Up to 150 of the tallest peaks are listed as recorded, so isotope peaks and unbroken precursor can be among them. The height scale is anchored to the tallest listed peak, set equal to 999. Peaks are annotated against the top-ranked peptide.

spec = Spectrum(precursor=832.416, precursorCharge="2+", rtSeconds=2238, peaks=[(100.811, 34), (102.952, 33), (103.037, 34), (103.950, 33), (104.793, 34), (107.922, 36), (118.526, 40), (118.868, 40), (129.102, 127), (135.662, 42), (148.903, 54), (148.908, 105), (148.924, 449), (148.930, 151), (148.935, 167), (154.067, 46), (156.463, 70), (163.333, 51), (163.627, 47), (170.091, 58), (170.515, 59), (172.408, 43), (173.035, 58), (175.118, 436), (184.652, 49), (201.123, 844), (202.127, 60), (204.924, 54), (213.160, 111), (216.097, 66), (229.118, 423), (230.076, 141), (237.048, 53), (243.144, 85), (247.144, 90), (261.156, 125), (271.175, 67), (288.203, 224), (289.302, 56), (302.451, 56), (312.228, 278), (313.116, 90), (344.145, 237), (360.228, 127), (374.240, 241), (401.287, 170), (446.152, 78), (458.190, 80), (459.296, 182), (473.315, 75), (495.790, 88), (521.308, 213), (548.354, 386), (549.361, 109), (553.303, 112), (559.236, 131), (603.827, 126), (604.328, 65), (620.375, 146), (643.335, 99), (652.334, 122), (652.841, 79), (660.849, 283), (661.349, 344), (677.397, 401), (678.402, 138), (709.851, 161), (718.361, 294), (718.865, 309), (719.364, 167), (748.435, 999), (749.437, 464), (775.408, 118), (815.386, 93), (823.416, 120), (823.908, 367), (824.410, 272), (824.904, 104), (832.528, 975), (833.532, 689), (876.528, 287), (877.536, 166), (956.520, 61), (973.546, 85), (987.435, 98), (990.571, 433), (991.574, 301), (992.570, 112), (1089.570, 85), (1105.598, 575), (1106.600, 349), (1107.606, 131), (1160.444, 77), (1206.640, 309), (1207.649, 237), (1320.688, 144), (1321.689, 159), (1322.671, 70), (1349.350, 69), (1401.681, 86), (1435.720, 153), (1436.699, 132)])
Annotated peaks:
ion	m/z
y1	175.12
a2	201.12
a2 isotope	202.13
internal-NT	216.10
b2	229.12
internal-DN	230.08
internal-NK	243.14
y2-NH3	271.18
y2	288.20
b3	344.15
y3	401.29
internal-DNTD	446.15
b4	458.19
y8^2+	495.79
y4	548.35
y4 isotope	549.36
y9^2+	553.30
b5	559.24
y10^2+	603.83
y10^2+ isotope	604.33
y11-NH3^2+	652.33
y11-NH3^2+ isotope	652.84
y11^2+	660.85
y11^2+ isotope	661.35
y5	677.40
y5 isotope	678.40
y12-NH3^2+	709.85
y12^2+	718.36
y12^2+ isotope	718.87
y12^2+ 2nd isotope	719.36
y6	748.44
y6 isotope	749.44
prec-H2O^2+	823.42
prec-NH3^2+	823.91
prec-NH3^2+ isotope	824.41
prec-NH3^2+ 2nd isotope	824.90
y7	876.53
y7 isotope	877.54
y8-NH3	973.55
b9	987.44
y8	990.57
y8 isotope	991.57
y8 2nd isotope	992.57
y9	1105.60
y9 isotope	1106.60
y9 2nd isotope	1107.61
y10	1206.64
y10 isotope	1207.65
y11	1320.69
y11 isotope	1321.69
y12	1435.72
Proposed peptides: {"DLDNTDNKAEFIIR": 0.99}
Modified residues: none
Monoisotopic mass: 1662.8213 Da
Backbone bonds with an ion: 12 of 13
Neutral mass: 1662.817 Da

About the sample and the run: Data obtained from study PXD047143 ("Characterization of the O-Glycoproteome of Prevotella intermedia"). Sample from Prevotella intermedia ATCC 25611 = DSM 20706. Conditions of this sample: strain: ATCC 25611. The peptides come from proteins digested with trypsin. Instrument for these spectra: Orbitrap Fusion Lumos.